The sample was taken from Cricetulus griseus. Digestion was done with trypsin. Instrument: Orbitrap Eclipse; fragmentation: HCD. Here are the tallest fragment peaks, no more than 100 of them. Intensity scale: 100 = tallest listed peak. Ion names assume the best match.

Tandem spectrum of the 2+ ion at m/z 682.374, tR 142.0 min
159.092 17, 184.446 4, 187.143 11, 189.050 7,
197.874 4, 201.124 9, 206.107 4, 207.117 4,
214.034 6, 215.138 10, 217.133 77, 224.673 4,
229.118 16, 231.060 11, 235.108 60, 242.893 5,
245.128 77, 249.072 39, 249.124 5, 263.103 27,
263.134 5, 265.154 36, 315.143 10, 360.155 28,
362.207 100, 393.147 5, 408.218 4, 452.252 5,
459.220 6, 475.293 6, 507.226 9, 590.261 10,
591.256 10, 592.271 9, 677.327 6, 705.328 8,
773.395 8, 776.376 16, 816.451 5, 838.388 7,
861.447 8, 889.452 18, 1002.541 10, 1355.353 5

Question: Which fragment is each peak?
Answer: 265.154 -> y2 +FV, 362.207 -> y3 +P, 475.293 -> y4 +L, 235.108 -> b2 +YA, 705.328 -> b6, 776.376 -> b7 +A, 889.452 -> b8 +L, 1002.541 -> b9 +L, 207.117 -> a2, 159.092 -> imm W

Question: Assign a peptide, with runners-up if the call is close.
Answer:
1. YAWQGVALLPFV (99%)

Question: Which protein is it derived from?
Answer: 5'-3' exoribonuclease (Xrn2, A0A9J7JRX3), residues 640 to 651 (not unique: other genes encoding it, 1).

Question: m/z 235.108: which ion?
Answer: The peak at m/z 235.108 is the ion b2, which here means the first 2 residues (YA), charge 1+.